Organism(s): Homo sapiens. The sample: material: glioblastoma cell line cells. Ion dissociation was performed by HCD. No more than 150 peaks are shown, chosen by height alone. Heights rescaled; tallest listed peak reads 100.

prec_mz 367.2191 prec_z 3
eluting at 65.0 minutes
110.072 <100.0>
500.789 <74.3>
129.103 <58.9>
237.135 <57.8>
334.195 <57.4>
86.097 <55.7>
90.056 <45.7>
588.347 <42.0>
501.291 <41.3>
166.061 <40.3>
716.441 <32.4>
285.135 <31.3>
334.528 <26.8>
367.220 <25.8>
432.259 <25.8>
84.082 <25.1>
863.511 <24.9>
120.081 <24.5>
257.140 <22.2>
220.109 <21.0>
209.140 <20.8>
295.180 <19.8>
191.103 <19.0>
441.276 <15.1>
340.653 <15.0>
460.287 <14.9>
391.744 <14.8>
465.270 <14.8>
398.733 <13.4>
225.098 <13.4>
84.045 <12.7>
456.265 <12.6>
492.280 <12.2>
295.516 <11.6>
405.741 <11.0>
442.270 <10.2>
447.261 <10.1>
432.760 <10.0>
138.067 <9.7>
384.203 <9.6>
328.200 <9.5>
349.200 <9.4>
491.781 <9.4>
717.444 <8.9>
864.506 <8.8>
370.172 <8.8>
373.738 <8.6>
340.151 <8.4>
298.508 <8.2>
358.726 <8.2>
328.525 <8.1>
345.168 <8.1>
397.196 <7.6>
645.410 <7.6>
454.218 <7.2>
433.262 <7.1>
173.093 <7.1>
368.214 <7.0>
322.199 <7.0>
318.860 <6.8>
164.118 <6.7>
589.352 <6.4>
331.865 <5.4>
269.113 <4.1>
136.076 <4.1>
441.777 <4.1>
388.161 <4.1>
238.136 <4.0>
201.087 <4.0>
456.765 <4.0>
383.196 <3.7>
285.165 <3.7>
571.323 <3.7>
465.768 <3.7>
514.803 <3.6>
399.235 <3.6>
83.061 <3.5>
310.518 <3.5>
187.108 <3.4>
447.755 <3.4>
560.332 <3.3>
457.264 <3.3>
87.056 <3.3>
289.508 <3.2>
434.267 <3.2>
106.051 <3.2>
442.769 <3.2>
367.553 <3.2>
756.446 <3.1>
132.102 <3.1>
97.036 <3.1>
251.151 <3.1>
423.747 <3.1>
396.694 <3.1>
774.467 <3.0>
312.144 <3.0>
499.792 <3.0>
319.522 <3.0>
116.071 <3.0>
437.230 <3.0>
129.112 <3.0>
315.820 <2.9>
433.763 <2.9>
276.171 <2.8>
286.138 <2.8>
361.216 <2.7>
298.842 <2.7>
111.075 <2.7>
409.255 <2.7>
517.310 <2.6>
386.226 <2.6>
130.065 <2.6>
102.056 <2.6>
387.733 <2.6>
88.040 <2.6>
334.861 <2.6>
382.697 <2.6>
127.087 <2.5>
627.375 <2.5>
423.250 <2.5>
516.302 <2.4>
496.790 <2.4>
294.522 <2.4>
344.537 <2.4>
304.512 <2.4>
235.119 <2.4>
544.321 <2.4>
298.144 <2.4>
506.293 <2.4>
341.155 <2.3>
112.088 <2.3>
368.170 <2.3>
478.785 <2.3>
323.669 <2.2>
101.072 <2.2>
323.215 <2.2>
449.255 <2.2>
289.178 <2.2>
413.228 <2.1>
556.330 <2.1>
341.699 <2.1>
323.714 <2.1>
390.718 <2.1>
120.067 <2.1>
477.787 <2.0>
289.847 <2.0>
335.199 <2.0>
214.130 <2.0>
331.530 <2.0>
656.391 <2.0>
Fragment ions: immonium H (110.072), y8++ (500.789), b2 (237.135), y8+++ (334.195), immonium L/I (86.097), y1 (90.056), y5 (588.347), y8++ isotope (501.291), y6 (716.441), internal-HF (285.135), y8+++ isotope (334.528), parent+++ (367.220), y7++ (432.259), immonium K-NH3 (84.082), y7 (863.511), immonium F (120.081), internal-HF-CO (257.140), a2 (209.140), y2 (191.103), y4 (460.287), b6++ (398.733), immonium Q-NH3 (84.045), y8-NH3++ (492.280), y7++ isotope (432.760), b3 (384.203), y8-H2O++ (491.781), y6 isotope (717.444), y6++ (358.726), y7++ 2nd isotope (433.262), y2-H2O (173.093), y5 isotope (589.352), b2 isotope (238.136), internal-QR (285.165), y5-NH3 (571.323), b6++ isotope (399.235), internal-FKQR (560.332), parent+++ isotope (367.553), y7-NH3++ (423.747), y7++ 3rd isotope (433.763), internal-FK (276.171), internal-HF isotope (286.138), parent-H2O+++ (361.216), immonium H isotope (111.075), y8+++ 2nd isotope (334.861), y7-H2O++ (423.250), b8-H2O++ (496.790), immonium R-NH3 (112.088), immonium Q (101.072), internal-HFK (413.228), y8+++ 3rd isotope (335.199)
Suggested sequence: VHFKQRITA (confidence 99%)
Modified residues: none; Mass error: +5.1 ppm; Protein's organism: Homo sapiens; Precursor neutral mass: 1098.635 Da